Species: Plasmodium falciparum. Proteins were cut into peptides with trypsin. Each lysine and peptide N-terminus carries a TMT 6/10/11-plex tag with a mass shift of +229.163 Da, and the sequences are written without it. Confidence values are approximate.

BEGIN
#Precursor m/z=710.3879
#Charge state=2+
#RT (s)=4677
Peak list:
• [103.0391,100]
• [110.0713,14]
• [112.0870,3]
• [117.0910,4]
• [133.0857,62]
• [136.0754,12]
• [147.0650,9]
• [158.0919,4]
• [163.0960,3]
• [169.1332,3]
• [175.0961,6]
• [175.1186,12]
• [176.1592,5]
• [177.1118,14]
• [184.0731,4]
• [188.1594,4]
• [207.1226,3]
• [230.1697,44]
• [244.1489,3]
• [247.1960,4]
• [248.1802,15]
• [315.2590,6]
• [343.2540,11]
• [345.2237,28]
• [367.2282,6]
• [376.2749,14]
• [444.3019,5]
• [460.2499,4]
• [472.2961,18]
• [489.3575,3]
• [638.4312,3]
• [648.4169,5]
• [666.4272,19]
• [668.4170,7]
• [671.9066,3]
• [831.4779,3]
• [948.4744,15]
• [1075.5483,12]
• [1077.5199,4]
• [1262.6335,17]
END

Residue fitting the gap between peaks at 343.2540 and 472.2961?
The residue matching the gap of 129.0421 is glutamate (E), residue mass 129.0426.

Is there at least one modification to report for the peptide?
None.

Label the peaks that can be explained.
| m/z | ion |
|---|---|
| 175.12 | y1 +R |
| 345.22 | y3 +LG |
| 460.25 | y4 +D |
| 948.47 | y8 |
| 1077.52 | y9 +E |
| 343.25 | b1 +L |
| 472.30 | b2 +E |
| 668.42 | b4 +PV |
| 831.48 | b5 +Y |
| 1075.55 | b7 +ED |
| 158.09 | y1-NH3 |
| 315.26 | a1 |
| 444.30 | a2 |
| 112.09 | immonium R-NH3 |
| 136.08 | immonium Y |
| 230.17 | tag ion |

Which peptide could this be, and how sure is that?
1) LEPVYEDLGR (confidence 99%)

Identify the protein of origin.
Protein disulfide-isomerase (PDI, Q9GRI2), residues 390 to 399.

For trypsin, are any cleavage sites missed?
None present.

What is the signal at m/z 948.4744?
What appears at m/z 948.4744 is y8, namely the last 8 residues (PVYEDLGR), charge 1+.

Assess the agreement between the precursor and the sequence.
With a calculated m/z of 710.3877, the error comes to +0.3 ppm.